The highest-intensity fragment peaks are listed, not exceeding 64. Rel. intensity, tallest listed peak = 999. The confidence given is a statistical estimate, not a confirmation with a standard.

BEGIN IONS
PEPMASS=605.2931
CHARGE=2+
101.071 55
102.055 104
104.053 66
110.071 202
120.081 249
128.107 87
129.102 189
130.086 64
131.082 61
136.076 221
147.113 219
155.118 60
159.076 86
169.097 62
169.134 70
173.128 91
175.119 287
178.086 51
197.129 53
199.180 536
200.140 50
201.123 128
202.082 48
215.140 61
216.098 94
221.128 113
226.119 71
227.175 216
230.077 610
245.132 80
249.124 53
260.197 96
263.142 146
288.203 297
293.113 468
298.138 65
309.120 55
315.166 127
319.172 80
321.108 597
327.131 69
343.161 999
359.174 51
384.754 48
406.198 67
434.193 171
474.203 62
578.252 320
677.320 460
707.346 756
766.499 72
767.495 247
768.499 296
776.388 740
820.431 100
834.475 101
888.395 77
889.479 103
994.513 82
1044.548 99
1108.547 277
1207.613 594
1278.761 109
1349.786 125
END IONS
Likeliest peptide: (ac)-DYIVVGSDSGR [leaning]
Neutral mass: 1208.572 Da
Explained peaks: 175.119 is y1 +R | 319.172 is y3 +SG | 578.252 is y6 +GSD | 677.320 is y7 +V | 889.479 is y9 +IV | 321.108 is b2 +(ac)-DY | 434.193 is b3 +I | 776.388 is b7 | 293.113 is a2 | 406.198 is a3 | 136.076 is imm. Y

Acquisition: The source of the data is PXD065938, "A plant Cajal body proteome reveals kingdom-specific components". Sample organism: Nicotiana benthamiana. Formaldehyde-fixed leaves; FANS then FAPS of CoilinA-GFP particles, ultracentrifugation; or TurboID biotin labelling with streptavidin enrichment. SDS-PAGE in-gel digestion, C18 StageTips; nanoLC-MS/MS on Exploris 480 (top20 HCD) or Q Exactive HF (top7). Recorded for this sample: material: leaf nuclear fractions and isolated Cajal bodies; extract: fluorescence-activated sorted nuclei and particles, crosslink reversed; method: label-free, Orbitrap Exploris 480, top20 HCD; pooled peak list. Digestion protease: trypsin. Processing: isotope clusters collapsed and converted to charge 1; other peaks left as measured.